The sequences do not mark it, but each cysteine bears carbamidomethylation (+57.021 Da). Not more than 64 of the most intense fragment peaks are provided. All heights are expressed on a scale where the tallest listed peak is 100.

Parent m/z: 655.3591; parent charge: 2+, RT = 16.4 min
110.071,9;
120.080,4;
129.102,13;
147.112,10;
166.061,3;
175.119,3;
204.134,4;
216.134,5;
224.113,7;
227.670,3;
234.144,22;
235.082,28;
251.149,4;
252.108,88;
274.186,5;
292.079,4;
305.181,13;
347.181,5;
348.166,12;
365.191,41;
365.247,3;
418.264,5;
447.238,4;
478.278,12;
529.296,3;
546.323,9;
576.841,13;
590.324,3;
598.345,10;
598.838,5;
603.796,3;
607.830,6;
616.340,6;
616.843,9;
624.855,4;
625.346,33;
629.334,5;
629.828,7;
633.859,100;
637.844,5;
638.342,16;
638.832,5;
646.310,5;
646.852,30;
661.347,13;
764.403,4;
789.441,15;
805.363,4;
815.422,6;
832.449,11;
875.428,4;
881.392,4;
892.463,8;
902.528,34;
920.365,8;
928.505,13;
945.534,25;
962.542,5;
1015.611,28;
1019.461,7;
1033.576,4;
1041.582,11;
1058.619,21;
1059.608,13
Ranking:
#1 NHIIK[Carbamyl]DQLASK [90%]
Modifications: carbamylation on K5 | Precursor error: -8.7 ppm | Share of listed intensity explained: 54% | Backbone bonds with an ion: 10 of 10 | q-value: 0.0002 | Protein: Transforming growth factor-beta-induced protein ig-h3 (TGFBI, Q15582) | Protein's organism: Homo sapiens | Order not fixed by the main ion series: none
Peak identities: 147.112 is y(1)+, 234.144 is y(2)+, 305.181 is y(3)+, 418.264 is y(4)+, 546.323 is y(5)+, 661.347 is y(6)+, 832.449 is y(7)+, 945.534 is y(8)+, 1058.619 is y(9)+, 598.345 is y(10)++, 252.108 is b(2)+, 365.191 is b(3)+, 478.278 is b(4)+, 764.403 is b(6)+, 892.463 is b(7)+, 129.102 is y(1)-H2O+, 216.134 is y(2)-H2O+, 529.296 is y(5)-NH3+, 815.422 is y(7)-NH3+, 928.505 is y(8)-NH3+, 1041.582 is y(9)-NH3+, 235.082 is b(2)-NH3+, 347.181 is b(3)-H2O+, 348.166 is b(3)-NH3+, 875.428 is b(7)-NH3+, 224.113 is a(2)+, 646.852 is parent-NH3++, 251.149 is int HI, 110.071 is Imm-H

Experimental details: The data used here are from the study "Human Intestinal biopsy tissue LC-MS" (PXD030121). Taxonomy: Homo sapiens. Sample details: material: colon biopsy tissue; clinical group: severe ulcerative colitis; treatment: none (no infliximab history). Digestion of the proteins employed trypsin. For these measurements the instrument was Orbitrap Exploris 480 and fragmentation was done by HCD.